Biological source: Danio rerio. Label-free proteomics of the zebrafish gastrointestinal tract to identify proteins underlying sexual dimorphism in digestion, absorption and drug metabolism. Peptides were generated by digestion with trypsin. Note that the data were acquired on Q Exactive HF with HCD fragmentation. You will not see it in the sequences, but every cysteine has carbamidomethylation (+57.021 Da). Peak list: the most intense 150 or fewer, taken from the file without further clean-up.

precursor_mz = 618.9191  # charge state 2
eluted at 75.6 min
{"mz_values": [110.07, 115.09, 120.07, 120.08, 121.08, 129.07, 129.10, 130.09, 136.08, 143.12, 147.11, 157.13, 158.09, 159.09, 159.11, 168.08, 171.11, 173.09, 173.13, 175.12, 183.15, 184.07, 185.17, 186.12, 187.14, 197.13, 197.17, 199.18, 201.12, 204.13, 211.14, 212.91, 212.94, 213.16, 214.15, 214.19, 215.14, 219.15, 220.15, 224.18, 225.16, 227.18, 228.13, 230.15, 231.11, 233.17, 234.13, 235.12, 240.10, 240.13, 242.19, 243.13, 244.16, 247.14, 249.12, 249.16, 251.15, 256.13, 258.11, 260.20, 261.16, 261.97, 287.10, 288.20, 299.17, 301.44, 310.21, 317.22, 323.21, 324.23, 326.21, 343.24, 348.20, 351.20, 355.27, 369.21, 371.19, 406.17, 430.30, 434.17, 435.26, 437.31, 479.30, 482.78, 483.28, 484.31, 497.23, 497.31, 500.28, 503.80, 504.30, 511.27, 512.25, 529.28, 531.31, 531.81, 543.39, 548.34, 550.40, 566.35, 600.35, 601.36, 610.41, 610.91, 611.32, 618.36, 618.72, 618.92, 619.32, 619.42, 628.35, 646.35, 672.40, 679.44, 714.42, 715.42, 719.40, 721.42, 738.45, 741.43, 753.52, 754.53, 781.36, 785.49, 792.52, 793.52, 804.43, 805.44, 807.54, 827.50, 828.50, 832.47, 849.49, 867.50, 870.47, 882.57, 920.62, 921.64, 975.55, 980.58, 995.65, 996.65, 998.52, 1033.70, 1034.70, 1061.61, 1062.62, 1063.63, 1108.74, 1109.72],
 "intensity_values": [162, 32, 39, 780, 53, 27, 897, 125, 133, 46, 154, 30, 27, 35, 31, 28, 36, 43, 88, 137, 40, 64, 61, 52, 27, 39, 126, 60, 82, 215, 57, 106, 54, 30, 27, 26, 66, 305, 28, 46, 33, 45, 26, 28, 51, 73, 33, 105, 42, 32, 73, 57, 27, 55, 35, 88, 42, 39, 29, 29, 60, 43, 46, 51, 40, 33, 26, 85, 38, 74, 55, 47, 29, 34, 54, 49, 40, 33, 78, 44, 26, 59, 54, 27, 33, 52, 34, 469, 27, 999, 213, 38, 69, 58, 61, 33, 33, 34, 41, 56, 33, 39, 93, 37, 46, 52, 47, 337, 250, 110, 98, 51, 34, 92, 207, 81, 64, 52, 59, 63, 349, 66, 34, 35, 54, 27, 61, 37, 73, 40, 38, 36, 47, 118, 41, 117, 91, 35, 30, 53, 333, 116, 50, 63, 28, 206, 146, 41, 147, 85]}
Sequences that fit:
#1 KLLEPLLLLGK (prob. 0.99)
Elemental formula: C60H109N13O14
Theoretical neutral mass: 1235.8217 Da
Precursor error: +1.6 ppm
Explained intensity: 31%
Cleavages seen: 9 of 10
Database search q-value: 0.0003
From protein: Small ribosomal subunit protein uS9 (rps16, Q1LWH1)
Location: 50-60
Species: Danio rerio
Cleavage: one end was not made by the enzyme
Order not shown by the fragments: P5-L6
Explained peaks: y_1-H2O at 129.10, y_1-NH3 at 130.09, y_1 at 147.11, y_2-H2O at 186.12, y_2 at 204.13, a_2 at 214.19, b_2-H2O at 224.18, b_2-NH3 at 225.16, b_2 at 242.19, y_3 at 317.22, int. PLL at 324.23, b_3 at 355.27, y_4 at 430.30, int. PLLL at 437.31, b_4 at 484.31, y_5 at 543.39, int. PLLLL at 550.40, p-NH3(2+) at 610.41, p-NH3(2+) iso1 at 610.91, p(2+) at 618.92, p(2+) iso1 at 619.42, y_7 at 753.52, y_7 iso1 at 754.53, b_7 at 807.54, y_8 at 882.57, b_8 at 920.62, y_9 at 995.65, y_9 iso1 at 996.65, b_9 at 1033.70, y_10 at 1108.74